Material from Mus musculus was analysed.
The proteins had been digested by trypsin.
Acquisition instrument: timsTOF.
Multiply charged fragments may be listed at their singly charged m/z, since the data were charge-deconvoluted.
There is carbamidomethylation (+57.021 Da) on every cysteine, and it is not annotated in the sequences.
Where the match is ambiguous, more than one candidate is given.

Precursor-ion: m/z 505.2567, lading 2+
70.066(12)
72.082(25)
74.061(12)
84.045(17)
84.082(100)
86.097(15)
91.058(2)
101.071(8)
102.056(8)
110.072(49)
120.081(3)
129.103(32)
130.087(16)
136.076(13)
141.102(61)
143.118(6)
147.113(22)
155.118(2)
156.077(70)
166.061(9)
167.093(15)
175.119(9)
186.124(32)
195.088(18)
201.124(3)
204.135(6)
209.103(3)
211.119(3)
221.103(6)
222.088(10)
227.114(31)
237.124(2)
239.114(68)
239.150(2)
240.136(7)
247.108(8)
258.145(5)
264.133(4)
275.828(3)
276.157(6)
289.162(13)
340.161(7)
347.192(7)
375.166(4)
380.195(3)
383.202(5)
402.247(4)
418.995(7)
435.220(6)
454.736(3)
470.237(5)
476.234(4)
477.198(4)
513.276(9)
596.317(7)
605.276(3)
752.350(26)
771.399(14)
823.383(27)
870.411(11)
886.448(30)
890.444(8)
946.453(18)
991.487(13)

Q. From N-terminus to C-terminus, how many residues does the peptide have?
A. 10 residues long.

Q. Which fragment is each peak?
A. 156.077 is y1 | 227.114 is y2 | 383.202 is y4 | 470.237 is y5 | 771.399 is y8 | 454.736 is y9^2+ | 239.114 is b2 | 340.161 is b3 | 209.103 is y2-H2O | 890.444 is y9-H2O | 221.103 is b2-H2O | 74.061 is a1 | 211.119 is a2 | 72.082 is immonium V | 110.072 is immonium H

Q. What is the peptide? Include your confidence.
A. THTTVSGVAH 99%

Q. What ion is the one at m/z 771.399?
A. The m/z 771.399 peak is y8, meaning the last 8 residues (TTVSGVAH), charge 1+.

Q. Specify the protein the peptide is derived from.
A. Propionyl-CoA carboxylase beta chain, mitochondrial (Pccb, Q99MN9), residues 251 to 260.

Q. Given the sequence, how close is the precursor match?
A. theoretical_mz=505.2567; error=0.0 ppm.